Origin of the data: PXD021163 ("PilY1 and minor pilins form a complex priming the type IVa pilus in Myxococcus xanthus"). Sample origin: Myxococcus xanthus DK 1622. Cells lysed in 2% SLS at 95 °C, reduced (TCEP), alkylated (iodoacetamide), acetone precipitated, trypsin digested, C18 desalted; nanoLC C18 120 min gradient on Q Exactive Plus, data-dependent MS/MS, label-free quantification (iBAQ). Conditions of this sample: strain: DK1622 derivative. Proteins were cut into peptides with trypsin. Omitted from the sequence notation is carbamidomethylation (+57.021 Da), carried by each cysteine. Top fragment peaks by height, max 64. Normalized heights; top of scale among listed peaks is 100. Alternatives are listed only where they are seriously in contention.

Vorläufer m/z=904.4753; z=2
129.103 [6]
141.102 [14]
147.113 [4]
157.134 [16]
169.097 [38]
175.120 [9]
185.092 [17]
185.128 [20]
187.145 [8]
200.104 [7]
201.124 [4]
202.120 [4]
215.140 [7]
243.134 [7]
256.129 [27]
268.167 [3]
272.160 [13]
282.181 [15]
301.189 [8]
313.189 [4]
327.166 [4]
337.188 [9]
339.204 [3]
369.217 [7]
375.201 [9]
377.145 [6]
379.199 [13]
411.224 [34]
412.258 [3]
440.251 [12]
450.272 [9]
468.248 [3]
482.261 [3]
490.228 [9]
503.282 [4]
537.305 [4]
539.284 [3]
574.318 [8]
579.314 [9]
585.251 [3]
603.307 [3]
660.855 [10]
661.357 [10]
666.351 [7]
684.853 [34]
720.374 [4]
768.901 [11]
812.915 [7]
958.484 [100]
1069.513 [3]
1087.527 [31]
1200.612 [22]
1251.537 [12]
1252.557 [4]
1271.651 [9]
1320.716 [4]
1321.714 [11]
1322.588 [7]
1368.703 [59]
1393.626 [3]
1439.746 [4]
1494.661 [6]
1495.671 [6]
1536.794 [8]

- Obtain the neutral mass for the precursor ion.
  1806.936 Da; that is (m/z − 1.00728) times 2.

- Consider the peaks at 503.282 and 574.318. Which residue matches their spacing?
  Gap 71.036: alanine (A), residue mass 71.037.

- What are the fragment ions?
  147.113 [y1], 503.282 [y4], 574.318 [y5], 958.484 [y9], 1087.527 [y10], 1200.612 [y11], 1271.651 [y12], 1368.703 [y13], 684.853 [y13^2], 1439.746 [y14], 720.374 [y14^2], 1536.794 [y15], 768.901 [y15^2], 185.128 [b2], 272.160 [b3], 369.217 [b4], 440.251 [b5], 537.305 [b6], 129.103 [y1-18], 1069.513 [y10-18], 157.134 [a2], 412.258 [a5], 141.102 [int. PA-28], 169.097 [int. PA], 185.092 [int. SP], 201.124 [int. IS], 215.140 [int. LE-28], 243.134 [int. LE], 256.129 [int. SPA], 282.181 [int. PAL], 337.188 [int. PAPA], 411.224 [int. PALE], 450.272 [int. PAPAL], 579.314 [int. PAPALE], 585.251 [int. PSAEAE]

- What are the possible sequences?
  - AISPAPALEPSAEAEQVK	99%

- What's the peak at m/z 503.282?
  m/z 503.282 = y4; the last 4 residues (EQVK), charge 1+.

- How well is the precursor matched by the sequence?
  We calculate m/z 904.4754, so the error is -0.2 ppm.

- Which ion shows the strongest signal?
  It is y9 at m/z 958.484: the last 9 residues (PSAEAEQVK), charge 1+.

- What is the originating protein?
  Transporter (MXAN_3744, Q1D5Z7), residues 117 to 134.